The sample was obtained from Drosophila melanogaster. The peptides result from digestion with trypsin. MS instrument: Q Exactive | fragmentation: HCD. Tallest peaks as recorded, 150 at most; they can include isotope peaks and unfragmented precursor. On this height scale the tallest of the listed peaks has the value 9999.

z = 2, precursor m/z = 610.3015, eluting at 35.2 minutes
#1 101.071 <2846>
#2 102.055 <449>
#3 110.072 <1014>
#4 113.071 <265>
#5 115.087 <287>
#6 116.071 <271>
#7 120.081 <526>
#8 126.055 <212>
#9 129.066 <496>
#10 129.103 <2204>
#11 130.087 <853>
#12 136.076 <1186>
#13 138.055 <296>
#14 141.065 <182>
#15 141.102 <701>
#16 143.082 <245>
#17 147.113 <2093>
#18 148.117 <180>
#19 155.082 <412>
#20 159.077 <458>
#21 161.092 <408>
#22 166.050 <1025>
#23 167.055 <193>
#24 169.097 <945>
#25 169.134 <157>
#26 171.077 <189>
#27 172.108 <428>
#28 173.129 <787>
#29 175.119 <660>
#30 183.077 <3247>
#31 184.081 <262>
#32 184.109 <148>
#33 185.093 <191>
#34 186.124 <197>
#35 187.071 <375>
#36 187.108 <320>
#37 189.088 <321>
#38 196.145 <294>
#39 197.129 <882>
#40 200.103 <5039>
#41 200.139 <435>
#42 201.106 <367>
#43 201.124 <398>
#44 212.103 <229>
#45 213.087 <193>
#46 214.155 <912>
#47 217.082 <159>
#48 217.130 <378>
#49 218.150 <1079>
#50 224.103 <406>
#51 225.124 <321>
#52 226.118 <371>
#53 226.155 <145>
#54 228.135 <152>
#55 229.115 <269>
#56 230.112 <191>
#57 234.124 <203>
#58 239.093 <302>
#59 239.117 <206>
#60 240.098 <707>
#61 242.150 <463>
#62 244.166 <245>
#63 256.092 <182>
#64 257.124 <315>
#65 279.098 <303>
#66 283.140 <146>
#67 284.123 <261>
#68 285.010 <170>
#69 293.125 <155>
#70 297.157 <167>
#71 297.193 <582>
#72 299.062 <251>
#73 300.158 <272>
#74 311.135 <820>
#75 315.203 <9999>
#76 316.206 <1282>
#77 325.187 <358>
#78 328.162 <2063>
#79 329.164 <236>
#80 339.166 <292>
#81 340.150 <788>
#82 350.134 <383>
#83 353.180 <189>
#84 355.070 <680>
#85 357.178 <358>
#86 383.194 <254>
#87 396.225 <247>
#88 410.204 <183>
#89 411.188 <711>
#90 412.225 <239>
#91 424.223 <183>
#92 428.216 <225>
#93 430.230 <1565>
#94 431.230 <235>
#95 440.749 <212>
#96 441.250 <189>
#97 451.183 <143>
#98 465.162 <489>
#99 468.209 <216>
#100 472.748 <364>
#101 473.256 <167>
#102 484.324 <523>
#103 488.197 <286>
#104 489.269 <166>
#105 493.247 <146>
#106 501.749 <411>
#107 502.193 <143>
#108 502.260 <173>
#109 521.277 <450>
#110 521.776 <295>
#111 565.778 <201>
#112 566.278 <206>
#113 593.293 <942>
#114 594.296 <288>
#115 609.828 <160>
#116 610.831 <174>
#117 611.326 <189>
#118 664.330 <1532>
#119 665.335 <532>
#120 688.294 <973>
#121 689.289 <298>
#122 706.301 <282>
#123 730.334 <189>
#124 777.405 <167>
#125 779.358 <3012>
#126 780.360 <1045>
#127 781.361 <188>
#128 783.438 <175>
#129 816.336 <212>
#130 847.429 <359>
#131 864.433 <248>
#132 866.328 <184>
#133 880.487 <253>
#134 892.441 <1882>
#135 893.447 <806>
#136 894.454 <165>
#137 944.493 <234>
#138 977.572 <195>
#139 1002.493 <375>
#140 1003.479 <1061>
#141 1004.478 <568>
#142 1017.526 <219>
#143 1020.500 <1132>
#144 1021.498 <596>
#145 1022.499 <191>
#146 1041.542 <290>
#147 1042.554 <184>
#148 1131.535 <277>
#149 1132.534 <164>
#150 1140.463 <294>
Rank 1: AQQIDAYDPAK [99%]
Precursor mass error: +0.3 ppm | Cleavages seen: 9 of 10 | Measured neutral mass: 1218.588 Da | Residues the ladder does not order: A1-Q2
What each peak is: 101.071 -> imm. Q, 129.103 -> y1-H2O, 130.087 -> y1-NH3, 136.076 -> imm. Y, 141.102 -> internal PA-CO, 147.113 -> y1, 148.117 -> y1 iso1, 159.077 -> internal DA-CO, 169.097 -> internal PA, 172.108 -> a2, 183.077 -> b2-NH3, 184.081 -> b2-NH3 iso1, 185.093 -> internal DP-CO, 187.071 -> internal DA, 200.103 -> b2, 200.139 -> y2-H2O, 201.106 -> b2 iso1, 201.124 -> y2-NH3, 213.087 -> internal DP, 214.155 -> internal QI-CO, 218.150 -> y2, 242.150 -> internal QI, 257.124 -> internal QQ, 279.098 -> internal YD, 284.123 -> internal DPA, 297.193 -> y3-H2O, 300.158 -> internal IDA, 311.135 -> b3-NH3, 315.203 -> y3, 316.206 -> y3 iso1, 328.162 -> b3, 329.164 -> b3 iso1, 350.134 -> internal DAY, 357.178 -> internal QID, 424.223 -> b4-NH3, 428.216 -> internal QIDA, 430.230 -> y4, 431.230 -> y4 iso1, 465.162 -> internal DAYD, 501.749 -> y9-H2O²⁺, 565.778 -> y10-H2O²⁺, 566.278 -> y10-H2O²⁺ iso1, 593.293 -> y5, 594.296 -> y5 iso1, 664.330 -> y6, 665.335 -> y6 iso1, 779.358 -> y7, 780.360 -> y7 iso1, 781.361 -> y7 iso2, 892.441 -> y8, 893.447 -> y8 iso1, 894.454 -> y8 iso2, 1002.493 -> y9-H2O, 1003.479 -> y9-NH3, 1004.478 -> y9-NH3 iso1, 1020.500 -> y9, 1021.498 -> y9 iso1, 1022.499 -> y9 iso2, 1131.535 -> y10-NH3, 1132.534 -> y10-NH3 iso1